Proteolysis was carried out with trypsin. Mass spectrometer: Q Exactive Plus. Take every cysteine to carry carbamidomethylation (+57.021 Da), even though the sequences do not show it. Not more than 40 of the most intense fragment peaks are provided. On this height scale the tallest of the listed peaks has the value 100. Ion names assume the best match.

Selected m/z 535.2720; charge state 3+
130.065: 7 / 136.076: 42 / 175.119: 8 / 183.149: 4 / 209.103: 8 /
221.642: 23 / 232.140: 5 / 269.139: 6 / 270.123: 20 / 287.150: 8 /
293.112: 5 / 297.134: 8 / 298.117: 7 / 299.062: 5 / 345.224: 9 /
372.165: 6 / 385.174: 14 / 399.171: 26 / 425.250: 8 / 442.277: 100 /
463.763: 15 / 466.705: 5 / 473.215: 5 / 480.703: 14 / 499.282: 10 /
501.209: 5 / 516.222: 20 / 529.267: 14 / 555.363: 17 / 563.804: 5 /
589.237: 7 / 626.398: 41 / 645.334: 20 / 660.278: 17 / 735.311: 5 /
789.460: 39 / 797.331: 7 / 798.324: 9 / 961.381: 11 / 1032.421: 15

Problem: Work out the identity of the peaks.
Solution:
- y1, 175.119
- y2, 232.140
- y3, 345.224
- y4, 442.277
- y4++, 221.642
- y5, 555.363
- y6, 626.398
- y7, 789.460
- y8++, 463.763
- y9++, 499.282
- y10++, 563.804
- y11++, 645.334
- y4-NH3, 425.250
- b2-H2O, 297.134
- b2-NH3, 298.117
- b4-H2O, 589.237
- b5-H2O, 660.278
- b6-H2O, 797.331
- b6-NH3, 798.324
- b6-H2O++, 399.171
- b7-NH3, 961.381
- b7-H2O++, 480.703
- b8-NH3, 1032.421
- b8-H2O++, 516.222
- a2, 287.150
- parent-H2O+++, 529.267
- int AH, 209.103
- int YE, 293.112
- int AHY, 372.165
- int YEAH, 501.209
- immonium Y, 136.076

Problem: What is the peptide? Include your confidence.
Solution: QWYEAHYALPLGR
Certainty: 0.99

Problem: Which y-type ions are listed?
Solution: y1, y2, y3, y4, y5, y6, y7, y8, y9, y10 and y11.